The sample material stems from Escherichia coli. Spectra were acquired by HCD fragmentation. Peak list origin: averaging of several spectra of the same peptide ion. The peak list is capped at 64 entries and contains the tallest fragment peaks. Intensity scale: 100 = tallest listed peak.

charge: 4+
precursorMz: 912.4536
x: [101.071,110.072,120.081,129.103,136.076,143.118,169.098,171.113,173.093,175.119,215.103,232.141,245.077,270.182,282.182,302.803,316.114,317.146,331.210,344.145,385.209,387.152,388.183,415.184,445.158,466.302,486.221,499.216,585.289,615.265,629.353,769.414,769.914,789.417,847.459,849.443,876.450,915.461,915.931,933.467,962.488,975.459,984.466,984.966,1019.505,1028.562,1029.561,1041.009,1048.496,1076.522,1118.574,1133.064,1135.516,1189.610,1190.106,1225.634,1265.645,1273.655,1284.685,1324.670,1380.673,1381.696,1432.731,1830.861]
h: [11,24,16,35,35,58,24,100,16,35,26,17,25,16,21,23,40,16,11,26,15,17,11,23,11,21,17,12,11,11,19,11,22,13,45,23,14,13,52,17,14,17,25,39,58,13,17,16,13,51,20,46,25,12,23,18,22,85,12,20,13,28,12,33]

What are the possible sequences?
#1 AVVDEAEATNTPAIIAIHPSEHDFVGDAFFAHVR [99%]

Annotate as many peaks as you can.
mz,ion
171.113,b2
1273.655,y23++
143.118,a2
1019.505,y9
915.931,y16++
1076.522,y19++
1133.064,y20++
847.459,y7
316.114,int DEA
984.966,y17++ isotope
175.119,y1
1830.861,y16
344.145,int VDE
215.103,int VD
984.466,y17++
245.077,int DE
110.072,immonium H
169.098,int PA
415.184,int VDEA
849.443,y23+++
1190.106,y21++ isotope
1265.645,y11
466.302,int PAIIA
282.182,int PAI
1118.574,y10
629.353,y5
975.459,y17-H2O++
120.081,immonium F
317.146,int TNT
173.093,int AT
1041.009,y18++
270.182,b3
385.209,b4
962.488,y8
1380.673,y12
1189.610,y21++
445.158,int DEAE
388.183,int ATNT
585.289,b6